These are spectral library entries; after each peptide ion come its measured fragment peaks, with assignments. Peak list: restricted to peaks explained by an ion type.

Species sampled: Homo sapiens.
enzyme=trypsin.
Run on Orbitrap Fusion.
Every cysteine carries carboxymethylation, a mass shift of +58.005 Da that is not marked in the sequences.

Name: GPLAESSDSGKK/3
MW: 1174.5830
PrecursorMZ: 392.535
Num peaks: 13
127.086 63 a2
129.102 100 y1-H2O
130.086 19 y1-NH3
147.113 27 y1
155.081 64 b2
332.232 14 y3
410.195 10 y8-H2O++
419.263 28 y4
534.292 15 y5
621.325 15 y6
708.355 37 y7
837.396 22 y8
908.437 14 y9
Assignment confidence: very high, 99%